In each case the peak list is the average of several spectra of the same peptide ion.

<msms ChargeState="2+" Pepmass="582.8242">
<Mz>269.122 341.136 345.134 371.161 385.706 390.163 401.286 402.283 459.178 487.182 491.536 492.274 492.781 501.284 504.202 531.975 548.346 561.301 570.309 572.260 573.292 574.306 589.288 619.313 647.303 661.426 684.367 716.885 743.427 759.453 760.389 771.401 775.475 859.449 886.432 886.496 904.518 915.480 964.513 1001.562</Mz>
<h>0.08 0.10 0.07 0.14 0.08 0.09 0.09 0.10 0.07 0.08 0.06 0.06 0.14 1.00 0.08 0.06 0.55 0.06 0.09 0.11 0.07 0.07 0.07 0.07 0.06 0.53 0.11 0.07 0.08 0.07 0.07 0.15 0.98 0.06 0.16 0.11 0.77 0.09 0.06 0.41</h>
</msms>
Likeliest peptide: YPENIFLLR
Match confidence: high
Other contenders: none in contention
Matched intensity: 70%; Order taken from the database: L7-R9
Annotated peaks: 341.136 (internal PEN), 390.163 (b3), 401.286 (y3), 487.182 (b4-NH3), 492.274 (y8-H2O++), 492.781 (y8-NH3++), 501.284 (y8++), 504.202 (b4), 548.346 (y4), 574.306 (p-NH3++), 661.426 (y5), 775.475 (y6), 886.496 (y7-H2O), 904.518 (y7), 1001.562 (y8)

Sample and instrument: The sample is from Zea mays. Fragmentation: CID.